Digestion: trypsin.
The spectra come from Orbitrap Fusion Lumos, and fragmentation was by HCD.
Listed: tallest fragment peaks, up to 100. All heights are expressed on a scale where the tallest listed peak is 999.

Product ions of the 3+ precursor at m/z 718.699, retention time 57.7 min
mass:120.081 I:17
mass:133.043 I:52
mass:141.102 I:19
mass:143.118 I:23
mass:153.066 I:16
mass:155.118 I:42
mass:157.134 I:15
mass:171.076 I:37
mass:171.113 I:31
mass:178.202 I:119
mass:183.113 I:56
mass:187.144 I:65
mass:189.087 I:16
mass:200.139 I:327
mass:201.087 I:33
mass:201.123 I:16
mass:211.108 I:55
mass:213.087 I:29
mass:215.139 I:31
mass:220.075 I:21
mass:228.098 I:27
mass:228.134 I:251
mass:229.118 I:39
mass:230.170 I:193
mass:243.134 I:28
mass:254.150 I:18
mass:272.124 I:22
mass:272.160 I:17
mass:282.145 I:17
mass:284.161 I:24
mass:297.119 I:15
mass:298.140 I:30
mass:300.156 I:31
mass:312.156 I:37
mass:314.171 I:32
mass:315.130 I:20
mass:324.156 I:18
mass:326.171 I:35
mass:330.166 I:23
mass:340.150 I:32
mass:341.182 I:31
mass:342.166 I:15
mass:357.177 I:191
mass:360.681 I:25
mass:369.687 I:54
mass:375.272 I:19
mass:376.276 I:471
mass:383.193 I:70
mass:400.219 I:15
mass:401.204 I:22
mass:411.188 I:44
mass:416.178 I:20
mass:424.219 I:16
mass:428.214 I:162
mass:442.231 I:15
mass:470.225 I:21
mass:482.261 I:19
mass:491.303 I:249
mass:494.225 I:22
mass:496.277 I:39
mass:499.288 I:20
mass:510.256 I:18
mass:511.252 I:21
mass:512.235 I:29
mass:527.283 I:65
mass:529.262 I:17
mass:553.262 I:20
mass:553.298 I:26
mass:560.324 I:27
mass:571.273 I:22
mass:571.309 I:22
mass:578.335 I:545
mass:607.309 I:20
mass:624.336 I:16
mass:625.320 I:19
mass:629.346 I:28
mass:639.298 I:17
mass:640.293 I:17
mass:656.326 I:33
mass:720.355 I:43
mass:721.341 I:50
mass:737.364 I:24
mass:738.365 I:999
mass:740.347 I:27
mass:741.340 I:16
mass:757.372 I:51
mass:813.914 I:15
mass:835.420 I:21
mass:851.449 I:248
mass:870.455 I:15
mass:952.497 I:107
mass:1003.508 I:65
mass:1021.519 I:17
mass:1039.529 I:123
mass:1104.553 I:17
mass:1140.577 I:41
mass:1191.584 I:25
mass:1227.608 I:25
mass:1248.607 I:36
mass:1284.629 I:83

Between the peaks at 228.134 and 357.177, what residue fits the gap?
Taking the difference yields 129.043, in agreement with glutamate (E), residue mass 129.043.

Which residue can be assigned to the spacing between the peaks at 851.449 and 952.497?
Peak-to-peak difference 101.048; matches threonine (T), residue mass 101.048.

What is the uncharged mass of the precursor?
Using (m/z − 1.00728) × 3, the mass is 2153.075 Da.

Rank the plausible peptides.
#1 NLEAVETLGSTSTIC[Carbamidomethyl]SDK[TMT6plex] - 99%

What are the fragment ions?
{"C(cam) immonium": 133.04, "internal AV-CO": 143.12, "internal ST-H2O": 171.08, "internal AV": 171.11, "internal TL-CO": 187.14, "internal ST": 189.09, "a2": 200.14, "internal EA": 201.09, "internal VE-CO": 201.12, "b2-NH3": 211.11, "internal TL": 215.14, "b2": 228.13, "internal VE": 229.12, "tag ion": 230.17, "internal LE": 243.13, "internal TLG-H2O": 254.15, "internal TLG": 272.16, "internal EAV-H2O": 282.15, "internal EAV": 300.16, "internal VET-H2O": 312.16, "internal LEA": 314.17, "internal VET": 330.17, "b3-NH3": 340.15, "b3": 357.18, "y4-H2O 2+": 360.68, "y4 2+": 369.69, "y1": 376.28, "a4": 400.22, "internal AVET": 401.20, "b4-NH3": 411.19, "b4": 428.21, "y2": 491.30, "a5": 499.29, "b5-NH3": 510.26, "b5": 527.28, "y3-H2O": 560.32, "y3": 578.34, "b6-NH3": 639.30, "b6": 656.33, "y4-H2O": 720.36, "y4-NH3": 721.34, "y4": 738.37, "b7-NH3": 740.35, "b7": 757.37, "y5": 851.45, "b8": 870.46, "y6": 952.50, "y7-H2O": 1021.52, "y7": 1039.53, "y8": 1140.58, "y9": 1227.61, "y10": 1284.63}

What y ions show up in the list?
y1, y2, y3, y4, y5, y6, y7, y8, y9 and y10.

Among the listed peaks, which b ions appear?
b2, b3, b4, b5, b6, b7 and b8.

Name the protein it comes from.
Sodium/potassium-transporting ATPase subunit alpha-1 (Atp1a1, Q8VDN2), residues 360 to 377; the same sequence is also encoded elsewhere (other genes: 3).